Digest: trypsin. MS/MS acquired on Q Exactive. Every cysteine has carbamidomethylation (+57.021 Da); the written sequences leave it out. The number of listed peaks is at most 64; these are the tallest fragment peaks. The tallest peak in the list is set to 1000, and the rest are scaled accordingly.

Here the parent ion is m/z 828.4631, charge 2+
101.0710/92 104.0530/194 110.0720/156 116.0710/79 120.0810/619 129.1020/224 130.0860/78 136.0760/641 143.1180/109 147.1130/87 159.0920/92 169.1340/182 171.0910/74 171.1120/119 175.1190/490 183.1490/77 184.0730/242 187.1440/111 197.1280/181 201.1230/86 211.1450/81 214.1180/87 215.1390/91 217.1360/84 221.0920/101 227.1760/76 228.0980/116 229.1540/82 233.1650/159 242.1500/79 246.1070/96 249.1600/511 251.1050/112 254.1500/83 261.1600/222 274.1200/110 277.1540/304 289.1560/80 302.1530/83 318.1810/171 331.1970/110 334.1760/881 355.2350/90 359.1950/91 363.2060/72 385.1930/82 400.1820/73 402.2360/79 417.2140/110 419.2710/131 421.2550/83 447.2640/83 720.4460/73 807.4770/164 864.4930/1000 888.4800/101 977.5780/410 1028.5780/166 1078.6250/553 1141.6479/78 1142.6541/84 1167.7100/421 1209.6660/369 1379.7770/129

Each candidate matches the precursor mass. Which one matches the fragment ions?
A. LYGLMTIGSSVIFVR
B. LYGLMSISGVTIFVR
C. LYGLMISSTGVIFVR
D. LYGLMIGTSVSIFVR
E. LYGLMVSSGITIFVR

Choose A, LYGLMTIGSSVIFVR. b and y ions that find a matching peak: 12 for A, 8 for B, 8 for C, 10 for D and 8 for E.

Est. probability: 99%
Peak identities:
- 104.05: imm(M)
- 120.08: imm(F)
- 136.08: imm(Y)
- 143.12: GL-CO internal
- 171.11: GL internal
- 175.12: y1
- 187.14: TI-CO internal
- 197.13: TI-H2O internal
- 215.14: TI internal
- 221.09: YG internal
- 233.17: IF-CO internal
- 249.16: a2
- 261.16: IF internal
- 277.15: b2
- 302.15: GLM internal
- 334.18: b3
- 359.20: TIGS internal
- 421.26: y3
- 447.26: b4
- 720.45: y6
- 807.48: y7
- 864.49: y8
- 977.58: y9
- 1078.63: y10
- 1209.67: y11
- 1379.78: y13